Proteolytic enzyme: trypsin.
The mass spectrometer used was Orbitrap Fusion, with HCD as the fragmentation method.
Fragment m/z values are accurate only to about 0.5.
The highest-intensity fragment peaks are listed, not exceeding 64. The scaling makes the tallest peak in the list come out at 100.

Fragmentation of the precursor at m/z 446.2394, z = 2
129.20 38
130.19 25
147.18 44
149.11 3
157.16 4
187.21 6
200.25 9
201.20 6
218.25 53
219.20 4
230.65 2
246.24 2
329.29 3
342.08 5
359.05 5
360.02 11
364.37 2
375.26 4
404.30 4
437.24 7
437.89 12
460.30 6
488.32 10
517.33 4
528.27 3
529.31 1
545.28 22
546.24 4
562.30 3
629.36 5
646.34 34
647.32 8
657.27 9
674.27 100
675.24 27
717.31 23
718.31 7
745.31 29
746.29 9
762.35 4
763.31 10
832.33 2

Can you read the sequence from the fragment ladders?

The precursor at m/z 446.2394 with charge 2+ has a neutral mass of 890.464 Da.

y fragments, read from the C-terminus, starting with one water and one proton (19.018):
y1 147.18: +128.16 = K/Q
y2 218.25: +71.07 = A
y(n) 404.30: +186.05 = a mass that would fit W, or A + D, or E + G, or S + V
Gap between the last y ion and the whole peptide (MH+): 487.17 = an unresolved gap

Series: b; read from: N-terminus; start: a proton (1.007):
b(n) 375.26: +374.25 = an unresolved gap
b(n) 488.32: +113.06 = L/I
b(n) 545.28: +56.96 = G
b(n) 674.27: +128.99 = E
b(n) 745.31: +71.04 = A
Last b ion to MH+ minus water: 128.15 = K/Q

The steps fix [374.25]LGEA(K/Q), where a mass stands for residues that they leave open. Each L may be isoleucine.

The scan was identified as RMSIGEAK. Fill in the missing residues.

374.25 Da is RMS, whose residues add up to 374.174.
Calculated mass 890.464 Da; observed 890.464 Da.

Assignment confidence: firm, 99%
Ions assigned:
mz,ion
129.20,a1
147.18,y1
200.25,y2-18
218.25,y2
329.29,y3-18
375.26,b3
404.30,y4
437.24,p-18^2
460.30,a4
488.32,b4
528.27,b5-17
529.31,b5-17 M+1
545.28,b5
546.24,b5 M+1
657.27,b6-17
674.27,b6
675.24,b6 M+1
717.31,y7-18 or a7
745.31,b7
746.29,b7 M+1